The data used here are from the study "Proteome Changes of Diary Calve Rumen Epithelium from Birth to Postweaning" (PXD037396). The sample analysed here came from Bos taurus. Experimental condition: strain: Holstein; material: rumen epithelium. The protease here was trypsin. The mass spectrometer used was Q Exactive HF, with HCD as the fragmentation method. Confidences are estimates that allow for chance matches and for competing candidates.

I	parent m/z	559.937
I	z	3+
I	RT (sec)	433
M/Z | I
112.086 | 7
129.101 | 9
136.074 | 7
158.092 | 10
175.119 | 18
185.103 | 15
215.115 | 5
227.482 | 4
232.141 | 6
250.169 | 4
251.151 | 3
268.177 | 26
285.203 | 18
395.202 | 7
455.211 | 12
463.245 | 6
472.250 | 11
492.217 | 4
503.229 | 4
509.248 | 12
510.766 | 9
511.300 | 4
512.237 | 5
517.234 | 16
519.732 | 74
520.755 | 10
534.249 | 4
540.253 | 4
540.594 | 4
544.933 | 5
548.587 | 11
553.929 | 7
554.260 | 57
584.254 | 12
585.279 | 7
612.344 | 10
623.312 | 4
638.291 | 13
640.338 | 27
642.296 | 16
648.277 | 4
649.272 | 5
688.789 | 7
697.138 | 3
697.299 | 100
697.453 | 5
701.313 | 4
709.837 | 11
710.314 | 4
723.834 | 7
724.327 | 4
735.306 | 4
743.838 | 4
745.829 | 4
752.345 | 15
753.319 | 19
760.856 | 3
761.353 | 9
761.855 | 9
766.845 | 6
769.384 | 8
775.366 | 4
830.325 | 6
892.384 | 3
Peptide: KRPEEERDENYGR
Posterior probability: 99%
Also possible: none in contention
Mods: none
Chemical formula: C68H108N24O26
Monoisotopic mass: 1676.7867 Da
Source protein: Sciellin (SCEL, A0A3Q1LGF4)
Location: 48-60
Taxon: Bos taurus
Observed mass: 1676.789 Da
Marked peaks: 697.299 = y11^2, 519.732 = y8^2, 554.260 = precursor-NH3^3, 640.338 = b5, 268.177 = b2-NH3, 753.319 = y6, 285.203 = b2, 175.119 = y1, 642.296 = b10^2, 517.234 = y12^3, 752.345 = b12^2, 638.291 = y5, 455.211 = y7^2, 584.254 = y9^2, 509.248 = y4, 612.344 = a5, 520.755 = b8^2, 158.092 = y1-NH3, 769.384 = b6, 585.279 = b9^2, 136.074 = Imm-Y, 688.789 = y11-NH3^2, 553.929 = precursor-H2O^3, 723.834 = b11^2, 112.086 = Imm-R-NH3, 395.202 = y3, 463.245 = b7^2, 232.141 = y2, 766.845 = y12-NH3^2, 512.237 = b8-NH3^2, 215.115 = y2-NH3, 735.306 = y6-H2O, 511.300 = b4, 492.217 = y4-NH3, 623.312 = b5-NH3, 743.838 = b12-NH3^2, 892.384 = y7-NH3